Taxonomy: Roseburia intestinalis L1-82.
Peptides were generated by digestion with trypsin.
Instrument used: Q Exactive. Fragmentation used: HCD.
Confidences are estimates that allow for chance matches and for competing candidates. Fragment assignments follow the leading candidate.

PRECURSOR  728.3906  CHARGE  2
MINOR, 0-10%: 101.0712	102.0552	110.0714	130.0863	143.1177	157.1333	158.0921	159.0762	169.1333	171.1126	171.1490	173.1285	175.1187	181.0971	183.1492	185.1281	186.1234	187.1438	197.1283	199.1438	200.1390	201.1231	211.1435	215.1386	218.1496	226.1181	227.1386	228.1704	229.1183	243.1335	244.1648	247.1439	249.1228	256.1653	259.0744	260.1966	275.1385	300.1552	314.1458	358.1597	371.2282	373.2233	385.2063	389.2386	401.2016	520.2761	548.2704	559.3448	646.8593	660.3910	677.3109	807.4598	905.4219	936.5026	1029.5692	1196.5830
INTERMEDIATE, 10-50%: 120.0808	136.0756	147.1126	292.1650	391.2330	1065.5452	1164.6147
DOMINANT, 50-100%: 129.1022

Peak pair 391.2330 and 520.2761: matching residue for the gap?
Gap: 129.0431 | Match: glutamate (E) | Residue mass: 129.0426

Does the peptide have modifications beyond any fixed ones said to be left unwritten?
No reportable modification.

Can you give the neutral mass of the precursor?
M = (m/z − 1.00728) × 2 = 1454.767 Da.

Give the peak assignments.
y1: 147.11
y2: 260.20
y3: 389.24
y5: 559.34
y6: 660.39
y7: 807.46
y8: 936.50
y9: 1065.55
y10: 1164.61
y11 2+: 646.86
b2: 292.17
b3: 391.23
b4: 520.28
b10: 1196.58
y1-H2O: 129.10
y1-NH3: 130.09
y3-H2O: 371.23
b2-NH3: 275.14
b3-H2O: 373.22
int(GL-CO): 143.12
int(TG): 159.08
int(GL): 171.11
int(VE-CO): 201.12
int(LE-CO): 215.14
int(KV): 228.17
int(VE): 229.12
int(LE): 243.13
int(FT): 249.12
int(GLE): 300.16
int(VEE): 358.16
int(TGLE): 401.20
E immonium: 102.06
F immonium: 120.08
Y immonium: 136.08

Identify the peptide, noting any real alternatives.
{"YKVEEFTGLEIK": "almost certain"}

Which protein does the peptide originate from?
Asp23/Gls24 family envelope stress response protein (ROSINTL182_05899, C7G7M5), residues 104 to 115; it is shared, with other genes numbering 1.